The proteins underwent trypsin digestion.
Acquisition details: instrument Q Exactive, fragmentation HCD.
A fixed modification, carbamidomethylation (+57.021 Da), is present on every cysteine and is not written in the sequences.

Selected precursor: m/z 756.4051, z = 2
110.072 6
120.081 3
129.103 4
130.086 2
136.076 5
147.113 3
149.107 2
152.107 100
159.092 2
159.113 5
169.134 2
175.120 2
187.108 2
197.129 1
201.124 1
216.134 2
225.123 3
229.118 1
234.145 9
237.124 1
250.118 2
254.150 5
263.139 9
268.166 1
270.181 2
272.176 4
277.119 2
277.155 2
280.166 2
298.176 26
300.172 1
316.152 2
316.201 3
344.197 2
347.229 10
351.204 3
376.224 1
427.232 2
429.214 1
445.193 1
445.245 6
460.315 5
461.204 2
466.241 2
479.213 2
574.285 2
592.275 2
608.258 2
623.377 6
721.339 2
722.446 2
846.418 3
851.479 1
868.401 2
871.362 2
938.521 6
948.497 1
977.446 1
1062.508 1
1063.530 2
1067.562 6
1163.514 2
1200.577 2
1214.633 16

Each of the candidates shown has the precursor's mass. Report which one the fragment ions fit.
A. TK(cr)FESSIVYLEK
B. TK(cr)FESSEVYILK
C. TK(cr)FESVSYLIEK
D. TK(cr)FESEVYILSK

Candidate D: TK(cr)FESEVYILSK. The number of matched b and y ions is 8 for A, 8 for B, 8 for C and 12 for D.

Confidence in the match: good, 90%
Peak annotations: 120.081 [imm F] | 129.103 [y1-H2O] | 130.086 [y1-NH3] | 136.076 [imm Y] | 147.113 [y1] | 216.134 [y2-H2O] | 234.145 [y2] | 270.181 [a2] | 280.166 [b2-H2O] | 298.176 [b2] | 316.152 [internal-SEV] | 347.229 [y3] | 376.224 [internal-VYI] | 427.232 [b3-H2O] | 445.193 [internal-ESEV] | 445.245 [b3] | 460.315 [y4] | 479.213 [internal-SEVY] | 574.285 [b4] | 623.377 [y5] | 722.446 [y6] | 938.521 [y8] | 1067.562 [y9] | 1214.633 [y10]